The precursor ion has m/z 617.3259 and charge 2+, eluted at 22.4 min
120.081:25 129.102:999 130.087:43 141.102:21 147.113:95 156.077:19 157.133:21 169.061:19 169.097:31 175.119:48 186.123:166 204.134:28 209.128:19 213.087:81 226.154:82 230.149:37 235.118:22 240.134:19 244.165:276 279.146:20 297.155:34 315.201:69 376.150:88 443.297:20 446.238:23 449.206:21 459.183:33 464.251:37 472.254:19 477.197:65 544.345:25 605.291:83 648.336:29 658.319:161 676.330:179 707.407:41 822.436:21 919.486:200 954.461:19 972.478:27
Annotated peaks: 129.102: y1-18 | 130.087: y1-17 | 147.113: y1 | 169.061: b2-18 | 226.154: y2-18 | 244.165: y2 | 297.155: b3-18 | 315.201: y3 | 376.150: int. PDY | 443.297: y4 | 464.251: int. YTKA | 477.197: int. PDYT | 544.345: y5 | 605.291: int. PDYTK | 676.330: int. PDYTKA | 707.407: y6 | 822.436: y7 | 919.486: y8 | 972.478: b9-18
Call: EGKPDYTKAPK
Certainty: 99%
Chemical formula: C55H88N14O18
Mass error: -2.3 ppm
Matched intensity: 74%
Measured neutral mass: 1232.637 Da
Order not shown by the fragments: E1-K3

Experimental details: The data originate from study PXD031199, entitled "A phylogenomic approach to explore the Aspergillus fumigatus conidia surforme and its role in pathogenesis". Sample details: material: conidial surface peptides (trypsin shaving); medium: potato dextrose agar. The peptides result from digestion with trypsin. Spectrometer: Q Exactive HF.